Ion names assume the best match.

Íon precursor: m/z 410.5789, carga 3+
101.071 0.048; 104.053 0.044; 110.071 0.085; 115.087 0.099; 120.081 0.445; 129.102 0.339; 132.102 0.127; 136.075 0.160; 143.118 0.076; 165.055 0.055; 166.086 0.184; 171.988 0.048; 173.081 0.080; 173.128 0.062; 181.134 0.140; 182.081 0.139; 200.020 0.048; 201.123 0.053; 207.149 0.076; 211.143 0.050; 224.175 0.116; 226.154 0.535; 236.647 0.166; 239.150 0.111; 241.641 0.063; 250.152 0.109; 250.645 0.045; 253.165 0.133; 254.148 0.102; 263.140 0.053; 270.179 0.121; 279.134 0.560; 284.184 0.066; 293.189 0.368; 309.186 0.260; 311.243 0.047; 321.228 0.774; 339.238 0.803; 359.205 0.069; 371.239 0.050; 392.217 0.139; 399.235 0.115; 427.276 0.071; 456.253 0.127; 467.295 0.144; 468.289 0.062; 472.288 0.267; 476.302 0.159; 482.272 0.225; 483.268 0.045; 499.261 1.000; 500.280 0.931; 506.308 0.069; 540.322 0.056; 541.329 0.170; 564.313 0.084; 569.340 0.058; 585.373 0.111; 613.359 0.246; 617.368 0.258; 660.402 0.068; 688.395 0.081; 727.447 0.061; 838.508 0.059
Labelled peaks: y1 +Y = 182.081, y2 +P = 279.134, y3 +I = 392.217, y5 +PK = 617.368, y5^2 = 309.186, b3 +LRE = 399.235, b4 +T = 500.280, b4^2 = 250.645, b5 +L = 613.359, b7 +PK = 838.508, b8^2 +I = 476.302, b2-17 = 253.165, b4-18 = 482.272, b4-18^2 = 241.641, b8-18^2 = 467.295, a3 = 371.239, a4 = 472.288, a5 = 585.373, internal-LPK = 339.238, immonium Y = 136.075
Call: LRETLPKIPY (prob. 0.99)
Modifications: none
Formula: C58H96N14O15
Calculated monoisotopic mass: 1228.7180 Da
Matched intensity: 42%
Backbone bonds with an ion: 6 of 9
Residues the ladder does not order: L1-E3, P6-K7

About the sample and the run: The material is from Homo sapiens. Sample details: material: prefrontal cortex, sarkosyl-insoluble filament extract; clinical group: FTLD-TDP type C; extract: sarkosyl-insoluble, chymotrypsin digest; fraction: 1. The proteins had been digested by chymotrypsin. Spectra were recorded on Q Exactive Plus using HCD fragmentation.